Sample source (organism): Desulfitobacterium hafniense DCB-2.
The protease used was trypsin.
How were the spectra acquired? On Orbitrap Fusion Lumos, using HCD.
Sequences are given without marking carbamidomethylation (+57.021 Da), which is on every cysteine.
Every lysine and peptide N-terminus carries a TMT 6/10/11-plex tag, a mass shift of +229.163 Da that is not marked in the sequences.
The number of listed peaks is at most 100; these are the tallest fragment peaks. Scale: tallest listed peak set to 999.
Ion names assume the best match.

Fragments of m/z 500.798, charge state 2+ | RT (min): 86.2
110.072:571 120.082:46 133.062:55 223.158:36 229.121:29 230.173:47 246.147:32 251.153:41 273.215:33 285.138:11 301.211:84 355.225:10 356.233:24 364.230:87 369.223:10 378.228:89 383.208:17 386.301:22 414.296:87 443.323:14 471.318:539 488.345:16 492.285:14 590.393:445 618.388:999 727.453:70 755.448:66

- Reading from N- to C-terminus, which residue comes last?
  Asparagine (N).

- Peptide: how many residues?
  7 amino acid residues.

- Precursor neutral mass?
  999.581 Da [(m/z − 1.00728) × 2].

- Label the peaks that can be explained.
  y1 +N = 133.062; y2 +L = 246.147; y3 +H = 383.208; b1 +A = 301.211; b2 +L = 414.296; b3 +G = 471.318; b4 +F = 618.388; b5 +H = 755.448; b5^2 = 378.228; y2-NH3 = 229.121; b5-H2O^2 = 369.223; a1 = 273.215; a2 = 386.301; a3 = 443.323; a4 = 590.393; a5 = 727.453; precursor-NH3^2 = 492.285; int HL-CO = 223.158; int HL = 251.153; int FH = 285.138; imm(H) = 110.072; imm(F) = 120.082; cleaved tag = 230.173

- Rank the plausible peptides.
  1. ALGFHLN (prob. 99%)

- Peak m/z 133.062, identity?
  Assignment for m/z 133.062: y1, i.e. the last residue (N), charge 1+.

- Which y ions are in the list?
  y1, y2 and y3.

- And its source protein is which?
  Metalloenzyme domain protein (Dhaf_0228, B8G0M7), residues 83 to 89.